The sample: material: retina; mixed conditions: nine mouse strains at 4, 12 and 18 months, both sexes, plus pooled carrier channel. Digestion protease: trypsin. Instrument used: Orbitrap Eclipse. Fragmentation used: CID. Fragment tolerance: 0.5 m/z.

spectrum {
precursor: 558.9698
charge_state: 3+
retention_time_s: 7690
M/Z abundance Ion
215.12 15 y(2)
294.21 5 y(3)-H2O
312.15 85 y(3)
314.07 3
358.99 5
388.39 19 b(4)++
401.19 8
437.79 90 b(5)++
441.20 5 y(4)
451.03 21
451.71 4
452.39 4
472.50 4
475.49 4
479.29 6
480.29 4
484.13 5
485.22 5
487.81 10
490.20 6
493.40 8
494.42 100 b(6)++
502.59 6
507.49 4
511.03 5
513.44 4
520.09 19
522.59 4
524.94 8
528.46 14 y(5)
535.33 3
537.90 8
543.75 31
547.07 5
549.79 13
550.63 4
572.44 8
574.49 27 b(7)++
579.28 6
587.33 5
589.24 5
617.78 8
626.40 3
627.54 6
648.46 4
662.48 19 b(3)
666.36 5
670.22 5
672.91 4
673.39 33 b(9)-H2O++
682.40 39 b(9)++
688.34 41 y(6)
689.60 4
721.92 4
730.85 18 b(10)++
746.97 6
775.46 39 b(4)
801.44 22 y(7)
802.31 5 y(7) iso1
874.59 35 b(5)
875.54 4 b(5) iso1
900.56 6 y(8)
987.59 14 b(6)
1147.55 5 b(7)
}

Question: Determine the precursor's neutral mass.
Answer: From (m/z − 1.00728) × 3 we get 1673.888 Da.

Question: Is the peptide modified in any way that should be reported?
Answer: Yes, the peptide has a TMTpro tag on the N-terminus and carbamidomethylation on C7.

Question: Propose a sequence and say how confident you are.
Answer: [+304.2071]-DLEIVLC[+57.0215]SEPPV 99%

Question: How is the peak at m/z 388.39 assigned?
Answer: At m/z 388.39: b(4)++, corresponding to the first 4 residues (DLEI), charge 2+.